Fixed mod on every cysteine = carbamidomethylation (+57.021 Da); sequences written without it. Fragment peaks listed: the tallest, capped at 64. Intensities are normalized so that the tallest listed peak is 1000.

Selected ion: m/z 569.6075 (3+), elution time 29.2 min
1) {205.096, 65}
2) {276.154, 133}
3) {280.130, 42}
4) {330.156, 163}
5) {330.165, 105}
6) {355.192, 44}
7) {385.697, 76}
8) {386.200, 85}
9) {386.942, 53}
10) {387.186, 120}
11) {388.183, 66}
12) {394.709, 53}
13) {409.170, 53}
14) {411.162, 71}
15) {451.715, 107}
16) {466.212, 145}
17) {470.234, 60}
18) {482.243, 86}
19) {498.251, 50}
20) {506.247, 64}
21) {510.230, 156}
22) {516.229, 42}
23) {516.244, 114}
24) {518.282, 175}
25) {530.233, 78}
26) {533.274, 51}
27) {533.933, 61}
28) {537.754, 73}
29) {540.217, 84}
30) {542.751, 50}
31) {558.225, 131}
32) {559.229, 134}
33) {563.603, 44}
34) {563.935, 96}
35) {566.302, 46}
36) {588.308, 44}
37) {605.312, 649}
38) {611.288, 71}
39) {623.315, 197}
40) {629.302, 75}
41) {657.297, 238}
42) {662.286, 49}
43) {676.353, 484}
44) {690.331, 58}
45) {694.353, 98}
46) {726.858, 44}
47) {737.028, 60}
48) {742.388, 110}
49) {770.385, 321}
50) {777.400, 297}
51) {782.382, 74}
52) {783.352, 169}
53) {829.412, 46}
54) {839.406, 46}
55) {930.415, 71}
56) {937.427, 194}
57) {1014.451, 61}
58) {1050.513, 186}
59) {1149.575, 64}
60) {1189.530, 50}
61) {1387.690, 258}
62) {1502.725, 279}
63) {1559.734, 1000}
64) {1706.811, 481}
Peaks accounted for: [(205.10, "b2"), (276.15, "y2"), (330.17, "y6-NH3++"), (385.70, "b7++"), (387.19, "y3-H2O"), (411.16, "int GDTH"), (516.23, "b9++"), (518.28, "y4"), (530.23, "a5"), (540.22, "b5-H2O"), (542.75, "b10-H2O++"), (558.23, "b5"), (563.60, "prec-H2O+++"), (563.94, "prec-NH3+++"), (605.31, "y5"), (629.30, "a6"), (657.30, "b6"), (676.35, "y6"), (694.35, "y12++"), (742.39, "a7"), (770.39, "b7"), (777.40, "y7"), (930.42, "b8"), (937.43, "y8"), (1050.51, "y9"), (1149.58, "y10"), (1189.53, "b11"), (1387.69, "y12"), (1502.73, "y13"), (1559.73, "y14"), (1706.81, "prec")]
Best candidate: FGDTHVLCTASLEEK - secure, 99%
Modifications: only the fixed ones | Elemental formula: C73H115N19O26S | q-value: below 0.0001 | Protein match: Ribonuclease PH (rph, Q57FK3) | Location: 32-46 | Taxon: Brucella abortus | Neutral mass: 1705.801 Da

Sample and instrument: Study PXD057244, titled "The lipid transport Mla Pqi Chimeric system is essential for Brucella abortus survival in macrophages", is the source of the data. Organism(s): Brucella abortus. The study characterises Mpc, a lipid transport complex with homology to the Mla and Pqi systems, in Brucella abortus, looking at its roles in envelope stress tolerance, macrophage survival and outer membrane vesicle lipid composition. This proteomics dataset is a Strep-tag pull-down of MpcA from a strain carrying chromosomal MpcA-StrepTag, used to identify its interaction partners. Proteins were subjected to digestion with trypsin. Tandem mass spectra were obtained on timsTOF Pro.